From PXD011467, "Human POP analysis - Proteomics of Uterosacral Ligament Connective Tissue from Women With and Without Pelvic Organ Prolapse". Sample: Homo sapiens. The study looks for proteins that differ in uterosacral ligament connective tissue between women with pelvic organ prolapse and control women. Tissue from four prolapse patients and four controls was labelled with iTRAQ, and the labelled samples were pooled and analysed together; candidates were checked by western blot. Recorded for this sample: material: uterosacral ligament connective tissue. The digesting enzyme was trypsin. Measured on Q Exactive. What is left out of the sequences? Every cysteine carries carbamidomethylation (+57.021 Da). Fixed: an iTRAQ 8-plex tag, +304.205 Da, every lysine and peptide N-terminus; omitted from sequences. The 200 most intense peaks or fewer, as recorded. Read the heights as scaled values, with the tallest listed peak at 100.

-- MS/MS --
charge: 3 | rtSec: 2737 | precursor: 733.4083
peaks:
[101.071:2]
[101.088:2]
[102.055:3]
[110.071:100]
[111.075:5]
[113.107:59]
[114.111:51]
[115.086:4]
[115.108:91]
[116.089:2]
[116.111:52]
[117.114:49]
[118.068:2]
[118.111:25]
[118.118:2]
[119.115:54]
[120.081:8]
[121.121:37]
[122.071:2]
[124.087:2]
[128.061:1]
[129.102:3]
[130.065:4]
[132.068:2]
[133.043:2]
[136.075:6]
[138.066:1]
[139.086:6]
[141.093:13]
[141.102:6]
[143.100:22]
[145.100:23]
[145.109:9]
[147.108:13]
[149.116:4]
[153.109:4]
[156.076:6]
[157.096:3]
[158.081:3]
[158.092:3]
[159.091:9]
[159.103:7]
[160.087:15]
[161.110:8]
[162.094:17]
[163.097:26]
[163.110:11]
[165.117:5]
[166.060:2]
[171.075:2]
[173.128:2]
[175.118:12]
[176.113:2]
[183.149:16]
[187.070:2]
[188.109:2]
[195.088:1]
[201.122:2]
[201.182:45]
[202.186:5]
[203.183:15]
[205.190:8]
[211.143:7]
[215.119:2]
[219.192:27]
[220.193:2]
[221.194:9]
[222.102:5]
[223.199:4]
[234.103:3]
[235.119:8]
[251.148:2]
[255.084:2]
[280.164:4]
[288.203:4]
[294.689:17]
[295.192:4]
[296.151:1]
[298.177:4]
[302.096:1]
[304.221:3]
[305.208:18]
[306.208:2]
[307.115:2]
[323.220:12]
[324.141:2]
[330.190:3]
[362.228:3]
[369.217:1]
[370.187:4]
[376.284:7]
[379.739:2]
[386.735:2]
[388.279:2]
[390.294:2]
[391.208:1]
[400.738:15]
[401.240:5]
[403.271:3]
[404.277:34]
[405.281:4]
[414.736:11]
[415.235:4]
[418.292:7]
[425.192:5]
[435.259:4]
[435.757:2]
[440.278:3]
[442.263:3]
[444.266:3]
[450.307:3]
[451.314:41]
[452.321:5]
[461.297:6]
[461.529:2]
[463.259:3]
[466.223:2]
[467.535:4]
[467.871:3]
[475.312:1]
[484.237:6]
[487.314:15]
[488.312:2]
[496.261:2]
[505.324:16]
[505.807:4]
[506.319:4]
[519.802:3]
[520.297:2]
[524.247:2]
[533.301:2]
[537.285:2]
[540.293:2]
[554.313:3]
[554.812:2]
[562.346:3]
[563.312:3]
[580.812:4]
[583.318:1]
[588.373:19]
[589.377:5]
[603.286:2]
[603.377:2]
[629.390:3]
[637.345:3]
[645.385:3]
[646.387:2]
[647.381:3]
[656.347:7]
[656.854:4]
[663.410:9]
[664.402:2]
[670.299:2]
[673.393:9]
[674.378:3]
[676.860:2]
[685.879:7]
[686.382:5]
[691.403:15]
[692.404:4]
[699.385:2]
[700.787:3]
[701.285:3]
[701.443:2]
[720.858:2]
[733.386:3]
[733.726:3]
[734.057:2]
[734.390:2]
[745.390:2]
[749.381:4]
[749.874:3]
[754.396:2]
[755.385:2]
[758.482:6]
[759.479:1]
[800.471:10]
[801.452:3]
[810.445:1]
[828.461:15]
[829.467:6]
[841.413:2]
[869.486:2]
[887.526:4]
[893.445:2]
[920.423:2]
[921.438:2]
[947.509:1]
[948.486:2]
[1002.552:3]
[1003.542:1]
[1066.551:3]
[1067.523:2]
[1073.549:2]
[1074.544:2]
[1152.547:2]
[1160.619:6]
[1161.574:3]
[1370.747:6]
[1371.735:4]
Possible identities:
1. VTWHPLSADEGLHK, 99%
PTMs: only the fixed ones
Calculated monoisotopic mass: 2197.2105 Da
Precursor mass error: -3.4 ppm
Bond coverage: 13 of 13
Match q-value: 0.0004
Protein match: Collagen alpha-1(XIV) chain (COL14A1, Q05707)
Identified fragments:
imm(H)	110.071
reporter	115.108
reporter	113.107
reporter	119.115
reporter	116.111
reporter	114.111
reporter	117.114
y1	451.314
reporter	121.121
b1	404.277
reporter	118.111
y2	588.373
whole tag	305.208
y2^2+	294.689
int PL-CO	183.149
b2	505.324
b2-H2O	487.314
b4	828.461
b3	691.403
b4^2+	414.736
a4	800.471
a3	663.410
imm(W)	159.091
b3-H2O	673.393
int HP	235.119
y10^2+	685.879
int PL	211.143
a1	376.284
b9^2+	656.347
y8	1160.619
y4	758.482
y10	1370.747
int PLSAD	484.237
b4 isotope	829.467
y1 isotope	452.321
imm(H) isotope	111.075
y10^2+ isotope	686.382
int TWH	425.192
y2 isotope	589.377
int PLS-H2O	280.164
b4^2+ isotope	415.235
b11^2+	749.381
int PLS	298.177
b9^2+ isotope	656.854
y5	887.526
b1 isotope	405.281
y8^2+	580.812
b3 isotope	692.404
y2^2+ isotope	295.192
y5-H2O^2+	435.259
b7-H2O^2+	554.313
y5^2+	444.266
y6	1002.552
b6^2+	519.802
imm(E)	102.055
b5^2+	463.259
b7^2+	563.312
y9^2+	637.345
y4^2+	379.739
int WH	324.141
int LH	251.148
int LS	201.122
b7-H2O^2+ isotope	554.812
int AD	187.070
y11^2+	754.396
reporter	118.118
int LS-CO	173.128
y5-H2O^2+ isotope	435.757
b4-H2O	810.445
int WH-CO	296.151
y4 isotope	759.479
int DEG	302.096